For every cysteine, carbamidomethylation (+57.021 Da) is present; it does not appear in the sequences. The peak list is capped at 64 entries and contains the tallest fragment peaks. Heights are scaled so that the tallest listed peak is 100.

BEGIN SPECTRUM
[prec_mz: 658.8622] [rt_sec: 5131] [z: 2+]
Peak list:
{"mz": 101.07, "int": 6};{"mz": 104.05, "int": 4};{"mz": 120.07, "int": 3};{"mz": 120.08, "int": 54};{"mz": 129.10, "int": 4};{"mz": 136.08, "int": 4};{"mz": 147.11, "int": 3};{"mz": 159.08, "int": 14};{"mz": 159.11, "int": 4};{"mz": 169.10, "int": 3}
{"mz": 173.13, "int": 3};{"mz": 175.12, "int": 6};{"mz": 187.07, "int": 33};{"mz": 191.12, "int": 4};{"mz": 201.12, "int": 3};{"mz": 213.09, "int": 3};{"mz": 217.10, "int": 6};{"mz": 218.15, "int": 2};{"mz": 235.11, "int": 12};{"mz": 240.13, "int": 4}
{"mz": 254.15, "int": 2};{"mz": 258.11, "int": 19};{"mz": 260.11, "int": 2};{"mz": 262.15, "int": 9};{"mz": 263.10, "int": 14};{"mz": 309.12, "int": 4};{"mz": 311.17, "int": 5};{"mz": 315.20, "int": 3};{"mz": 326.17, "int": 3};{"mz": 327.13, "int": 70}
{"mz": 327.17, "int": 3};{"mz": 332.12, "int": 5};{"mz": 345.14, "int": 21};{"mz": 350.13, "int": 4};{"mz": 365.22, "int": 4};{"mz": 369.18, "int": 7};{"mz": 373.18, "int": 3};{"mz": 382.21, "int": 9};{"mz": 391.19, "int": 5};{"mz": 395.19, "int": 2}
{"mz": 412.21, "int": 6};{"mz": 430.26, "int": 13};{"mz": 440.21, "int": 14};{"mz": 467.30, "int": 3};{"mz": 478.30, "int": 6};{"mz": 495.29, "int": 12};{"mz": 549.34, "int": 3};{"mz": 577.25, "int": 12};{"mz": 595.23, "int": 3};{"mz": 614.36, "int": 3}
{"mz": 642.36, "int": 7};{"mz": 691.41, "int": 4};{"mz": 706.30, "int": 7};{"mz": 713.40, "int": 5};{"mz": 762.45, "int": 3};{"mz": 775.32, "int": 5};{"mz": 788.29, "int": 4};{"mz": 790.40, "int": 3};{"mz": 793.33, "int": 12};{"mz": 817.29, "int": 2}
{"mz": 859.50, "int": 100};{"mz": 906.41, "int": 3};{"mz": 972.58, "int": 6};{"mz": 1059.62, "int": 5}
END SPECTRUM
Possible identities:
1. DAASIPAAAALFAK	0.99
Modified residues: none; Molecular formula: C60H97N15O18; Mass error: -2.8 ppm; Matched intensity: 68%; Bond coverage: 11 of 13; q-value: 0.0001; Measured neutral mass: 1315.710 Da; Order not shown by the fragments: D1-A2
Assignments:
mz,ion
147.11,y1+
218.15,y2+
365.22,y3+
478.30,y4+
549.34,y5+
691.41,y7+
762.45,y8+
859.50,y9+
430.26,y9++
972.58,y10+
1059.62,y11+
187.07,b2+
258.11,b3+
345.14,b4+
129.10,y1-H2O+
201.12,y2-NH3+
327.13,b4-H2O+
440.21,b5-H2O+
159.08,a2+
169.10,PA internal
240.13,PAA internal
311.17,PAAA internal
382.21,PAAAA internal
495.29,PAAAAL internal
120.08,Imm-F

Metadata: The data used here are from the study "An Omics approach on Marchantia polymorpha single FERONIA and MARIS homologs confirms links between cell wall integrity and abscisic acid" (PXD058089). The biological source of the sample is Marchantia polymorpha. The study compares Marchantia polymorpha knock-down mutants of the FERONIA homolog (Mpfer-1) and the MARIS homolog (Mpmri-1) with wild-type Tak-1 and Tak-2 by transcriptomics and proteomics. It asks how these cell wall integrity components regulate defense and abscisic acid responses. Conditions of this sample: run type: fraction series; material: thallus with rhizoids; pooled conditions: Tak-1, Tak-2, Mpfer-1, Mpmri-1; extract: strong cation exchange fractionation; fraction: SCX fraction 6. Cleaved with trypsin. Acquired on Q Exactive Plus with HCD.